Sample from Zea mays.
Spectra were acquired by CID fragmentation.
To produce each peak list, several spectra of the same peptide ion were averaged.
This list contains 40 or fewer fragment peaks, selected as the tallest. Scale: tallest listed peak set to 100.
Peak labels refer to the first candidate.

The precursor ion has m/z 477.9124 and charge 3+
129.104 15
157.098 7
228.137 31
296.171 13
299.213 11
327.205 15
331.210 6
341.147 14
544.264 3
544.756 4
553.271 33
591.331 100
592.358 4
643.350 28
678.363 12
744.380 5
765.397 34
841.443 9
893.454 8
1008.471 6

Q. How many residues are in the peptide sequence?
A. Its length is 14 residues.

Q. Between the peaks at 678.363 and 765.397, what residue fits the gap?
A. A difference of 87.034 is observed; it matches serine (S), residue mass 87.032.

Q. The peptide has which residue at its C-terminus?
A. It is arginine (R).

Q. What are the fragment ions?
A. y(3) (331.21), y(5) (591.33), y(5)++ (296.17), y(6) (678.36), y(7) (765.40), y(8) (893.45), y(9) (1008.47), y(10)++ (553.27), b(2) (157.10), b(3) (228.14), b(4) (327.21), y(10)-H2O++ (544.26), y(10)-NH3++ (544.76), a(2) (129.10), a(4) (299.21), internal PDQ (341.15)

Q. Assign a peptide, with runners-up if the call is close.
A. GVAVPDQSSPYGVR
Estimated probability: 99%

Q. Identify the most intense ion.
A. The peak at m/z 591.331 is the ion y(5), which here means the last 5 residues (PYGVR), charge 1+.

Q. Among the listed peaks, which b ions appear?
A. b2, b3 and b4.

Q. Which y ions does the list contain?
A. y3, y5, y6, y7, y8, y9 and y10.

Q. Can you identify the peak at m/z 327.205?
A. The ion at m/z 327.205 is b(4), corresponding to the first 4 residues (GVAV), charge 1+.